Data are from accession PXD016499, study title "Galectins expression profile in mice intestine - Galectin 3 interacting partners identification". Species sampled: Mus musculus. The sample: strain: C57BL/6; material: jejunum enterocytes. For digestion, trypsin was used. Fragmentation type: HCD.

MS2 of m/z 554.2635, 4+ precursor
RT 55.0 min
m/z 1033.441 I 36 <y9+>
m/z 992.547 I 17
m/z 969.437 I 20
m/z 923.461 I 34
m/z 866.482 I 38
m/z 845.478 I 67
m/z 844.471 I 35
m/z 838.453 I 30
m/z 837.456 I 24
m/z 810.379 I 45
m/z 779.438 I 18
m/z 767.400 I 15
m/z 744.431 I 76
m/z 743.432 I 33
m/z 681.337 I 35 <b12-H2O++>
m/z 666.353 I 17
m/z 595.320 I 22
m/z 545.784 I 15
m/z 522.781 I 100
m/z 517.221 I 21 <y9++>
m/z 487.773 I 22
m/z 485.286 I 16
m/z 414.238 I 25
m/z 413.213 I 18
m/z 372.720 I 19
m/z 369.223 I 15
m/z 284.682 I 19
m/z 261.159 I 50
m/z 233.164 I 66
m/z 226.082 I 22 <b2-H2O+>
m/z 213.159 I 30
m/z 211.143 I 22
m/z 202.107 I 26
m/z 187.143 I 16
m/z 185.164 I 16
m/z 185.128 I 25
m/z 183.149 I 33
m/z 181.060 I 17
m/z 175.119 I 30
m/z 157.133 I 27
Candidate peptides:
1. ENPLVNYTHLPTAMM[Oxidation]DHSK (confidence 0.30)
2. ENPLVNYTHLPTAM[Oxidation]MDHSK (confidence 0.25)
The fragments leave the site open.
Measured neutral mass: 2213.025 Da